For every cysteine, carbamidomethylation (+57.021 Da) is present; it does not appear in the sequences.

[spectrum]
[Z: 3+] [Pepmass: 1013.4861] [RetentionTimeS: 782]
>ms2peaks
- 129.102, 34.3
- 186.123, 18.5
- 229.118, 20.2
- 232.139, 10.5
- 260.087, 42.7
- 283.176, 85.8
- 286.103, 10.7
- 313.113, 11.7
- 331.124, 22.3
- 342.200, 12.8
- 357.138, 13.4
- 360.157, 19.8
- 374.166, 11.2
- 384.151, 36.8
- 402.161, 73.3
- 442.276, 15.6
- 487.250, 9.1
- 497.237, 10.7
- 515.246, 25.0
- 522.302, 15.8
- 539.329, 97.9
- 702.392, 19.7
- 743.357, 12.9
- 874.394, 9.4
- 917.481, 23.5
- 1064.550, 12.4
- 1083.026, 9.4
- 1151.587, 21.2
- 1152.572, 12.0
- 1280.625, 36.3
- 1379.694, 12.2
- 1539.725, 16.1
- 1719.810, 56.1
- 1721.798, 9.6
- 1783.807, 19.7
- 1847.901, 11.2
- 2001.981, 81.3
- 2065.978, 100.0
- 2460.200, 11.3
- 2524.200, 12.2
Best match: SGDAAIVEMVPGKPM[+15.9949]CVESFSQYPPLGR (very high, 99%)
Monoisotopic mass: 3037.4348 Da | Error: +0.6 ppm | Share of listed intensity explained: 93% | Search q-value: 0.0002 | Observed mass: 3037.436 Da | Order taken from the database: S1-D3, V7-E8, P11-K13, P14-M15, S21-Q22, P25-L26, G27-R28
Marked peaks:
| m/z | ion |
|---|---|
| 232.139 | y2 +GR |
| 442.276 | y4 +PL |
| 539.329 | y5 +P |
| 702.392 | y6 +Y |
| 917.481 | y8 +SQ |
| 1064.550 | y9 +F |
| 1151.587 | y10 +S |
| 1280.625 | y11 +E |
| 1379.694 | y12 +V |
| 1539.725 | y13 +C |
| 1783.807 | y15 +PM[+15.9949] |
| 2065.978 | y18 +PGK |
| 1083.026 | y19 2+ +V |
| 2524.200 | y22 +VEM |
| 260.087 | b3 +SGD |
| 331.124 | b4 +A |
| 402.161 | b5 +A |
| 515.246 | b6 +I |
| 743.357 | b8 +VE |
| 874.394 | b9 +M |
| 522.302 | y5-NH3 |
| 1719.810 | y15-CH4SO |
| 1847.901 | y16-CH4SO |
| 2001.981 | y18-CH4SO |
| 2460.200 | y22-CH4SO |
| 313.113 | b4-H2O |
| 384.151 | b5-H2O |
| 497.237 | b6-H2O |
| 374.166 | a5 |
| 487.250 | a6 |
| 186.123 | int(GK) |
| 229.118 | int(VE) |
| 283.176 | int(PGK) |
| 342.200 | int(IVE) |
| 360.157 | int(VEM) |

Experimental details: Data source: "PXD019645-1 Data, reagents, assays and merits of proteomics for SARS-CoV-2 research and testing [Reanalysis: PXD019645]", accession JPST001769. Proteins were subjected to digestion with trypsin. The mass spectrometer was Orbitrap Fusion Lumos.